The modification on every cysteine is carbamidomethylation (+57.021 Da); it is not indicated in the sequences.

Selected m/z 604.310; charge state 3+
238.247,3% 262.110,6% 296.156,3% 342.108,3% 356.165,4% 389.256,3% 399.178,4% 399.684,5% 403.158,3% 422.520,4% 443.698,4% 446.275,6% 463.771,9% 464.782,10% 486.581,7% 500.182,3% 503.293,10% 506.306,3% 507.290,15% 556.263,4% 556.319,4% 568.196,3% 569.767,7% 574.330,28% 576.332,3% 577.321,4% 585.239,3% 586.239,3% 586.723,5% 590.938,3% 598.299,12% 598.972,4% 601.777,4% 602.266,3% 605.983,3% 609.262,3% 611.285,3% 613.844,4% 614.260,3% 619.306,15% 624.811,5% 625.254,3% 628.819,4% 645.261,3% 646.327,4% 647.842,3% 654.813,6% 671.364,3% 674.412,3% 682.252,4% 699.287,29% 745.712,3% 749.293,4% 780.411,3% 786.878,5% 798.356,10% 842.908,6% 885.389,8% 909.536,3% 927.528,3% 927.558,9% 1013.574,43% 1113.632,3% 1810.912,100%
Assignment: HNFGENVSLT[-18.0106]GVAGGTIR
Posterior probability: 0.85
Elemental formula: C78H123N25O25; Calculated mass: 1809.9122 Da; Protein match: SusC-like TonB-dependent receptor (Fjoh_0403, A5FMY7); Position in protein: 574-591; Protein's organism: Flavobacterium johnsoniae; Observed mass: 1809.908 Da; Order taken from the database: H1-N2, G4-E5, L9-G11, T16-R18
Fragment annotation: y3 = 389.256, y4 = 446.275, y5 = 503.293, y6 = 574.330, y10²⁺ = 463.771, y11 = 1013.574, y11²⁺ = 507.290, y13²⁺ = 613.844, y16²⁺ = 780.411, b3 = 399.178, b5 = 585.239, b6 = 699.287, b7 = 798.356, b7²⁺ = 399.684, b8 = 885.389, b11²⁺ = 569.767, b12²⁺ = 619.306, b13²⁺ = 654.813, y6-H2O = 556.319, b6-NH3 = 682.252, precursor-H2O³⁺ = 598.299, precursor = 1810.912

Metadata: Taxonomy: Flavobacterium johnsoniae. Conditions of this sample: medium: CYE medium. Protease for the digest: trypsin. Spectra from timsTOF Pro.